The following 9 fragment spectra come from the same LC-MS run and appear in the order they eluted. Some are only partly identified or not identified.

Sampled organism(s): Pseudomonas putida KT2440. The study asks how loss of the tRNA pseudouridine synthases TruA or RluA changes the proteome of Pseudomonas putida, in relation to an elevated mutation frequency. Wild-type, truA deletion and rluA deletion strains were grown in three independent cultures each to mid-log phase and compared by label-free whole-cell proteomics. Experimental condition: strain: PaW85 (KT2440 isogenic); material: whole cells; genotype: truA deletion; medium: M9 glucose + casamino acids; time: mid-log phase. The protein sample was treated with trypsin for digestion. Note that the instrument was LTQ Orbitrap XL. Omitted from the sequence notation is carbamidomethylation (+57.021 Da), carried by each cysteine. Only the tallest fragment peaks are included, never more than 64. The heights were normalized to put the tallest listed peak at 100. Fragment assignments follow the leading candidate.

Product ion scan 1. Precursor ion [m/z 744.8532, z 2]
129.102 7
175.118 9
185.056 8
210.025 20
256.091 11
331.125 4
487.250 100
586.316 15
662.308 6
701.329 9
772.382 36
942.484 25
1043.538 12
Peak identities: 487.25 [y5], 586.32 [y6], 772.38 [y8], 942.48 [y10], 1043.54 [y11], 331.13 [b4], 129.10 [y1-H2O], 185.06 [b2-H2O], 256.09 [b3-H2O]
Proposed peptide: DSAGNTGLGEVPGGEK via the M+1 peak, probability 90%

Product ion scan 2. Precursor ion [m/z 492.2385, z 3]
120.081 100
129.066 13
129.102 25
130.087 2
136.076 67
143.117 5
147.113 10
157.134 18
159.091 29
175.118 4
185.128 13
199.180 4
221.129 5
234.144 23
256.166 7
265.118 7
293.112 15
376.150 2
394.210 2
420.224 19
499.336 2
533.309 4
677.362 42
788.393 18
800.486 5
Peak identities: 147.11 [y1], 234.14 [y2], 420.22 [y3], 533.31 [y4], 677.36 [y6], 129.07 [b2], 129.10 [y1-H2O], 130.09 [y1-NH3], 788.39 [y7-NH3], 394.21 [y7-H2O^2], 265.12 [internal YE-CO], 293.11 [internal YE], 120.08 [F immonium], 136.08 [Y immonium], 159.09 [W immonium]
Proposed peptide: GAYETFQGSLWSK via the M+1 peak, probability 75%; or GAYQTFEGSLWSK via the M+1 peak, probability 25%

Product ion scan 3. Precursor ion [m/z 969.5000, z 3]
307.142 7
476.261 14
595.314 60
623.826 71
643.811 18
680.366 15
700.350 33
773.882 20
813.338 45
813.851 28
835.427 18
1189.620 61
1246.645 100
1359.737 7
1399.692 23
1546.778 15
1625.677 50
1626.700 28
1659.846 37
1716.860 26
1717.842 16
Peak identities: 307.14 [y2], 835.43 [y7], 1189.62 [y11], 595.31 [y11^2], 1246.65 [y12], 623.83 [y12^2], 1359.74 [y13], 680.37 [y13^2], 643.81 [b13^2], 1399.69 [b14], 700.35 [b14^2], 1546.78 [b15], 773.88 [b15^2], 1659.85 [b16], 1716.86 [b17]
Proposed peptide: AGLSDPNRPSGSFLFLGPTGVGKTELCK via the M+1 peak, probability 90%

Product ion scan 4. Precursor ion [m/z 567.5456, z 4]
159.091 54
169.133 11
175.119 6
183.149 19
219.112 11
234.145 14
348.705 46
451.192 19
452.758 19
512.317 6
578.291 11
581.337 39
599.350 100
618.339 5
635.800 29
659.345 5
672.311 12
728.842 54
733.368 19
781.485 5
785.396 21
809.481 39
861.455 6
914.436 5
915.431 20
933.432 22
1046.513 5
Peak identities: 234.15 [y2], 618.34 [y6], 733.37 [y7], 861.46 [y8], 578.29 [y10^2], 635.80 [y11^2], 728.84 [y12^2], 785.40 [y13^2], 512.32 [b4], 599.35 [b5], 348.71 [b6^2], 809.48 [b7], 581.34 [b5-H2O], 781.49 [a7], 159.09 [W immonium]
Proposed peptide: LRELSPLWDMYKDGVDISK via the M+2 peak, probability 90%; or LRELSPLWDM(+15.99)FKDGVDISK via the M+2 peak, probability 10%

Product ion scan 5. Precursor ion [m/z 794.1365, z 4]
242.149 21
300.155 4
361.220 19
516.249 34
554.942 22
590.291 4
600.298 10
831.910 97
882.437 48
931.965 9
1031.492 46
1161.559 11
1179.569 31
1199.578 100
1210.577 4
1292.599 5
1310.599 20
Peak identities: 1210.58 [y11], 831.91 [y15^2], 554.94 [y15^3], 882.44 [y16^2], 931.97 [y17^2], 300.16 [b3], 1179.57 [b12], 590.29 [b12^2], 1310.60 [b13], 1161.56 [b12-H2O], 1292.60 [b13-H2O]
Proposed peptide: ADILVEHGAADSMVTPQQVEAFKAEMDAAK via the M+1 peak, probability 60%

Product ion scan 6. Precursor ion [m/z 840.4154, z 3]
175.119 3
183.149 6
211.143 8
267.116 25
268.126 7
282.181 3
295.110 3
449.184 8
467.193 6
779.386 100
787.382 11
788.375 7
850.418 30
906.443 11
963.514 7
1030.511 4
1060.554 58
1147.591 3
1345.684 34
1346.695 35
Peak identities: 175.12 [y1], 779.39 [y6], 850.42 [y7], 963.51 [y8], 1060.55 [y9], 1147.59 [y10], 1345.68 [y12], 295.11 [b2], 467.19 [b4], 449.18 [b4-H2O], 267.12 [a2], 183.15 [internal PL-CO], 211.14 [internal PL], 282.18 [internal PLA], 1346.70 [y12 M+1]
Proposed peptide: MYTAIGYAAQTPTSPLAPMTFQR via the M+3 peak, probability 85%

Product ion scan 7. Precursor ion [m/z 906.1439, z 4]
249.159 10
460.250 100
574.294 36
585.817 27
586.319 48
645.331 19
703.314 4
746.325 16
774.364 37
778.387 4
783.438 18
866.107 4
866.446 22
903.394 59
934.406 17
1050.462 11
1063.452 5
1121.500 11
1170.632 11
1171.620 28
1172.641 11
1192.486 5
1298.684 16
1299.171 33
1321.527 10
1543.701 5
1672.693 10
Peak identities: 460.25 [y4], 574.29 [y5], 645.33 [y6], 934.41 [y8], 1063.45 [y9], 1192.49 [y10], 1321.53 [y11], 1672.69 [y14], 703.31 [b6], 774.36 [b7], 903.39 [b8], 1050.46 [b9], 1121.50 [b10], 746.33 [b14-H2O^2]
Proposed peptide: RVDTCAAEFATDTAYLYSTYEEECEANPSTR via the M+1 peak, probability 90%

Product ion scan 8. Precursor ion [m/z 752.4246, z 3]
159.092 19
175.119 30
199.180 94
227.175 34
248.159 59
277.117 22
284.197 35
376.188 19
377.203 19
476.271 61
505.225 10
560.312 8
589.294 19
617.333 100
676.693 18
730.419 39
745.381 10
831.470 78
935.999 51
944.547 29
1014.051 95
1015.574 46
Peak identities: 175.12 [y1], 560.31 [y5], 617.33 [y6], 730.42 [y7], 831.47 [y8], 944.55 [y9], 1015.57 [y10], 936.00 [y17^2], 1014.05 [y19^2], 227.18 [b2], 284.20 [b3], 199.18 [a2]
Proposed peptide: LLGVCFGHQLLALTLGGKAER via the M+2 peak, probability 99%

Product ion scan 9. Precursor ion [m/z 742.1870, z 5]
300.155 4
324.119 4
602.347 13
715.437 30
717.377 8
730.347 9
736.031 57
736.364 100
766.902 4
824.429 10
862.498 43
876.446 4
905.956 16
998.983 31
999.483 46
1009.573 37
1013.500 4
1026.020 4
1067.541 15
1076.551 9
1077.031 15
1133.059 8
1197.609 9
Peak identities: 602.35 [y5], 715.44 [y6], 862.50 [y7], 1009.57 [y8], 300.16 [b3], 1026.02 [b20^2], 1076.55 [b21^2], 1197.61 [b23^2], 876.45 [y15-NH3^2], 1067.54 [b21-H2O^2]
Proposed peptide: VAELAESKDVDGIVITHGTDTLEETAFFLNLVEK via the M+3 peak, probability 60%